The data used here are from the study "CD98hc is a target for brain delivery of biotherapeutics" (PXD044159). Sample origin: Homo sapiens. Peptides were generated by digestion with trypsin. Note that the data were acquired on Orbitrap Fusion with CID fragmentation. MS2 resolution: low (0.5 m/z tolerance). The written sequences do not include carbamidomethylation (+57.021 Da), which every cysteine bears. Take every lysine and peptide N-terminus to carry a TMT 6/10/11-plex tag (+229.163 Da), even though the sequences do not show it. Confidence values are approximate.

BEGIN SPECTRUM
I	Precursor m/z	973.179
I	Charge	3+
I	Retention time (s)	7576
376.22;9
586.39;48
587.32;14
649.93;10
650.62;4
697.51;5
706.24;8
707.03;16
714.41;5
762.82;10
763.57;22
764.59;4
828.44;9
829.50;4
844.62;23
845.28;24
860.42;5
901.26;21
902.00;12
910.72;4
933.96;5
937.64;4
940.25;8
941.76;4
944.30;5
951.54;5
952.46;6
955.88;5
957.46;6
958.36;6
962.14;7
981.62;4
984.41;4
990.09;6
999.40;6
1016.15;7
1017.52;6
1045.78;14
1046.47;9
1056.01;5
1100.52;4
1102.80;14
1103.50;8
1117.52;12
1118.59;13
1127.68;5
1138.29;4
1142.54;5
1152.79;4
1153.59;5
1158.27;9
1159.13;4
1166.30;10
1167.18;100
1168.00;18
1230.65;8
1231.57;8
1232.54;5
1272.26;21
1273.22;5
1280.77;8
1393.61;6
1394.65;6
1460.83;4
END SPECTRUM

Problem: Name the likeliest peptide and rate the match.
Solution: NVFHCEPANILYICENQPLK
How sure: 0.99

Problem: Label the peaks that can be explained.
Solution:
| m/z | ion |
|---|---|
| 376.22 | y1 |
| 586.39 | y3 |
| 714.41 | y4 |
| 828.44 | y5 |
| 957.46 | y6 |
| 1117.52 | y7 |
| 1230.65 | y8 |
| 951.54 | y14++ |
| 1016.15 | y15++ |
| 649.93 | b9++ |
| 706.24 | b10++ |
| 762.82 | b11++ |
| 844.62 | b12++ |
| 901.26 | b13++ |
| 1045.78 | b15++ |
| 1102.80 | b16++ |
| 1100.52 | y7-NH3 |
| 999.40 | b6-NH3 |
| 1394.65 | b10-NH3 |
| 1166.30 | b17++ or b8-H2O |
| 587.32 | y3 13C |
| 829.50 | y5 13C |

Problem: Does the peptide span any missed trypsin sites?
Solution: Zero missed sites.

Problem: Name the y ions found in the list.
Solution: y1, y3, y4, y5, y6, y7, y8, y14 and y15.